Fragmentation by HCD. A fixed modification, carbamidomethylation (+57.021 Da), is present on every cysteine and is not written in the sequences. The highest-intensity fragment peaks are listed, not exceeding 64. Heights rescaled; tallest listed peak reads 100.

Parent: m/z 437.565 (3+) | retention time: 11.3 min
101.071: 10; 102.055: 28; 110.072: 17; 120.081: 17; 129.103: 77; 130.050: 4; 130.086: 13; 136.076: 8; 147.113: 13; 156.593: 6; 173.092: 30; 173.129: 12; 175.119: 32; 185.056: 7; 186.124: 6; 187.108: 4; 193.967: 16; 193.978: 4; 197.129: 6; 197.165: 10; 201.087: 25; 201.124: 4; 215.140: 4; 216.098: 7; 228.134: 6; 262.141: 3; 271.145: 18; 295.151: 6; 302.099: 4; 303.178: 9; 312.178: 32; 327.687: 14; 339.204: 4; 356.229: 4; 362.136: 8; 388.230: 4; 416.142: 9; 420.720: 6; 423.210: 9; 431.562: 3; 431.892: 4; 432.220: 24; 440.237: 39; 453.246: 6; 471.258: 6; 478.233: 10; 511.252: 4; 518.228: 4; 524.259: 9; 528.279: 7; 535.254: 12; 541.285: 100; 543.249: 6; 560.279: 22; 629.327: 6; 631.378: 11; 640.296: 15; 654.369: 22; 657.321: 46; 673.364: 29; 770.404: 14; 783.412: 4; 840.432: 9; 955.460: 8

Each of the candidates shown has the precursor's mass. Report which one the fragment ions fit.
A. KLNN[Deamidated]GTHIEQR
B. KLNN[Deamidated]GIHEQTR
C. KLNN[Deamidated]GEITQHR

Option: C; peptide: KLNN[Deamidated]GEITQHR.

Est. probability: 0.99
Explained peaks:
101.071: imm Q
102.055: imm E
110.072: imm H
156.593: y_2++
175.119: y_1
197.129: IT-H2O internal
215.140: IT internal
228.134: LN internal
262.141: y_4-H2O++
271.145: y_4++
295.151: y_2-NH3
302.099: N[Deamidated]GE internal
312.178: y_2
327.687: y_5++
339.204: b_3-NH3
356.229: b_3
416.142: NN[Deamidated]GE internal
420.720: y_7++
423.210: y_3-NH3
431.562: parent-H2O+++
431.892: parent-NH3+++
440.237: y_3
453.246: b_4-H2O
471.258: b_4
478.233: y_8++
511.252: b_5-NH3
524.259: y_4-NH3
528.279: b_5
535.254: y_9++
541.285: y_4
560.279: b_10-NH3++
629.327: a_6
640.296: b_6-NH3
654.369: y_5
657.321: b_6
770.404: b_7
783.412: y_6
840.432: y_7
955.460: y_8